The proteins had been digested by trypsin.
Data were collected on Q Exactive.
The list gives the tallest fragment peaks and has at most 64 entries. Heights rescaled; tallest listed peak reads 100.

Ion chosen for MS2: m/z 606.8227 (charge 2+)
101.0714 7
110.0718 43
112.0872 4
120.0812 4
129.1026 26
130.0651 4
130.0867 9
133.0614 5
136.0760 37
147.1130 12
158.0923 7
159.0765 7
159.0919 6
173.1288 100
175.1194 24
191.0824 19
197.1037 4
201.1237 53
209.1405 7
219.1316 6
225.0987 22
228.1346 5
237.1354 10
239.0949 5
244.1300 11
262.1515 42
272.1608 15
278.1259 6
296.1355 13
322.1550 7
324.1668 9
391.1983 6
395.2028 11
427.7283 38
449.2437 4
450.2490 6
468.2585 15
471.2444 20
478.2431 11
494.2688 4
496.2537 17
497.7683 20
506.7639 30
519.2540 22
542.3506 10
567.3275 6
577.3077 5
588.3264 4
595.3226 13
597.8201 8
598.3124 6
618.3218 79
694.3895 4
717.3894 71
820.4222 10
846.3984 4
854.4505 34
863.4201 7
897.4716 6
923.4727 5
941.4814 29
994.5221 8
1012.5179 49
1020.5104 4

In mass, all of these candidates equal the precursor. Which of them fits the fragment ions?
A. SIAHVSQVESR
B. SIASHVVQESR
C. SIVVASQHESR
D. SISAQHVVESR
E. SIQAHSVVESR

B
Tally of matched b and y ions: 11 for A, 17 for B, 6 for C, 8 for D and 6 for E.

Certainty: very high, 99%
Annotated peaks:
173.1288: a2
618.3218: y5
717.3894: y6
201.1237: b2
1012.5179: y9
110.0718: H immonium
262.1515: y2
427.7283: y7^2+
854.4505: y7
506.7639: y9^2+
941.4814: y8
175.1194: y1
519.2540: y4
225.0987: internal SH
471.2444: y8^2+
496.2537: b5
272.1608: b3
468.2585: a5
296.1355: internal ASH
595.3226: b6
395.2028: internal ASHV
478.2431: b5-H2O
237.1354: internal HV
324.1668: internal SHV
597.8201: prec-H2O^2+
158.0923: y1-NH3
159.0765: internal AS
209.1405: internal HV-CO
101.0714: Q immonium
598.3124: prec-NH3^2+
567.3275: a6
278.1259: internal ASH-H2O
391.1983: y3
228.1346: internal VQ
577.3077: b6-H2O
923.4727: y8-H2O
197.1037: internal SH-CO
112.0872: R-NH3 immonium
694.3895: b7
1020.5104: b10-H2O